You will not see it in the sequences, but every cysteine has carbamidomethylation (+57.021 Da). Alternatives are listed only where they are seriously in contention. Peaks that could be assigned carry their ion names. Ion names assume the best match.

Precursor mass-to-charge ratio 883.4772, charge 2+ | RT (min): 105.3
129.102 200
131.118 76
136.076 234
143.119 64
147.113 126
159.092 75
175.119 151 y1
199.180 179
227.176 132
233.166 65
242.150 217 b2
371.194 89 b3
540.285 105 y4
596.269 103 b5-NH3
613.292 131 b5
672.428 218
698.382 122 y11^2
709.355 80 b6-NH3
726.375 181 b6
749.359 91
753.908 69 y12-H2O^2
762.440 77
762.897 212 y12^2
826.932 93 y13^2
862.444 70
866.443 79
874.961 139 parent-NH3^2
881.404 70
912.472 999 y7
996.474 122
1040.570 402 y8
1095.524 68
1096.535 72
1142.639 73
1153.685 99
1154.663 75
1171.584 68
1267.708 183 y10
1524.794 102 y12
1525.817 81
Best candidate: LQEQNIKPQFFAFR - 99%
Mods: none; Calculated monoisotopic mass: 1764.9311 Da; Backbone bonds with an ion: 9 of 13; Protein: TBC1 domain family member 13 (TBC1D13, Q9NVG8); Order not shown by the fragments: P8-F10, F11-F13

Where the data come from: The sample was sourced from Homo sapiens. Conditions of this sample: material: glioblastoma cell line cells. MS/MS fragmentation: HCD.